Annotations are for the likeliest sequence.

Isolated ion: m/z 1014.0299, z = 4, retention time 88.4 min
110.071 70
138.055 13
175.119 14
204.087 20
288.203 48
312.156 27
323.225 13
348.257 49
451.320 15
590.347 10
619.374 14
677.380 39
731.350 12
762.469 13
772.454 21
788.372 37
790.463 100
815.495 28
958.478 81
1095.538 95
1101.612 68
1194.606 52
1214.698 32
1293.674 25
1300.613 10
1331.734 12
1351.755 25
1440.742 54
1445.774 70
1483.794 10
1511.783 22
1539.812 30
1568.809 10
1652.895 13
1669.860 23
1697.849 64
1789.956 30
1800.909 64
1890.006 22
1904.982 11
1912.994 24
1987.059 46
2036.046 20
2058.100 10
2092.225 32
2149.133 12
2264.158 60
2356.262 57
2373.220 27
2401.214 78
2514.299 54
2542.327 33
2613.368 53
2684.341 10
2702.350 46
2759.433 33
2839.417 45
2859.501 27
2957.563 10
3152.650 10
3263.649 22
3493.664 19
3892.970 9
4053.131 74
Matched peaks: 175.119 y1 +R; 288.203 y2 +L; 731.350 y6; 788.372 y7 +G; 958.478 y9 +GI; 1095.538 y10 +H; 1194.606 y11 +V; 1293.674 y12 +V; 1440.742 y13 +F; 1539.812 y14 +V; 1652.895 y15 +L; 1789.956 y16 +H; 1904.982 y17 +D; 2356.262 y21; 2542.327 y23 +GE; 2702.350 y24 +C(+57.02); 2839.417 y25 +H; 3263.649 y29; 590.347 b3 +(+304.21)-GVE; 677.380 b4 +S; 790.463 b5 +I; 1101.612 b8 +PVD; 1214.698 b9 +I; 1351.755 b10 +H; 1511.783 b11 +C(+57.02); 1568.809 b12 +G; 1697.849 b13 +E; 2036.046 b16 +PLQ; 2149.133 b17 +I; 2264.158 b18 +D; 2401.214 b19 +H; 2514.299 b20 +L; 2613.368 b21 +V; 2859.501 b23 +FV; 3152.650 b26 +VHG; 2684.341 y24-H2O; 772.454 b5-H2O; 762.469 a5; 1483.794 a11; 1669.860 a13; 2373.220 a19; 312.156 int PVD; 110.071 H immonium
Best candidate: (+304.21)-GVESIPVDIHC(+57.02)GEPLQIDHLVFVVHGIGPAC(+57.02)DLR (prob. 99%)
Calculated monoisotopic mass: 4052.0937 Da; Explained intensity: 73%; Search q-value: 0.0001; Organism: Rattus norvegicus; Order not shown by the fragments: G1-E3, P6-D8, P14-Q16, P29-D32

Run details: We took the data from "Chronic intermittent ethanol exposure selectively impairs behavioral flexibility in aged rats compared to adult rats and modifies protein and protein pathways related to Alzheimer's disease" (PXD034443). The sample originates from Rattus norvegicus. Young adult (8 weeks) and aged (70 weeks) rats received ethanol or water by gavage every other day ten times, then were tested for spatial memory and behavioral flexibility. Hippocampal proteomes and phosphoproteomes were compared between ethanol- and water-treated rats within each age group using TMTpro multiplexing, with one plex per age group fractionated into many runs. Experimental condition: material: hippocampus; time: aged (70 weeks old at start); tmt mix: ethanol gavage and water gavage rats; fraction: 3. For digestion, trypsin was used. The mass spectrometer was Q Exactive HF.